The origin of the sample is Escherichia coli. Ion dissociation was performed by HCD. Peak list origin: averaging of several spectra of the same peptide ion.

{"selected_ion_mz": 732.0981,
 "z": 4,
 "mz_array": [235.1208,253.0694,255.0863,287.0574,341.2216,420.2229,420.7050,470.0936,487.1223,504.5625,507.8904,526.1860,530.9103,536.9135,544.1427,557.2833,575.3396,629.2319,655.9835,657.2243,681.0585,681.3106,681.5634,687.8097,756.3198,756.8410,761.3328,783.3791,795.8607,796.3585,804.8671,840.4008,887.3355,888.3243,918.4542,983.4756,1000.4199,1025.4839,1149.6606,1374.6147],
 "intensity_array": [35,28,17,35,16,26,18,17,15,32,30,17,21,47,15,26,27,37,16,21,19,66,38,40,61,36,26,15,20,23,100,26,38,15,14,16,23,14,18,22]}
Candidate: WGRMC(+57.02)GLVMLLPHGYEGQGPEHSSAR (good, 90%)
Modifications: carbamidomethylation on C5
Chemical formula: C126H193N39O36S3
Explained intensity: 42%
Backbone bonds with an ion: 9 of 25
Protein's organism: Escherichia coli
Residues the ladder does not order: W1-V8, M9-L11, G14-E16, G17-Q18, P20-E21, S23-R26
Fragment annotation:
int PH: 235.1208
y4: 420.2229
y8^2: 420.7050
y14^3: 504.5625
y15^3: 536.9135
y5: 557.2833
y18^3: 655.9835
y13^2: 687.8097
y7: 783.3791
y15-18^2: 795.8607
y15-17^2: 796.3585
y15^2: 804.8671
y8: 840.4008
y18^2: 983.4756
y10: 1025.4839
y13: 1374.6147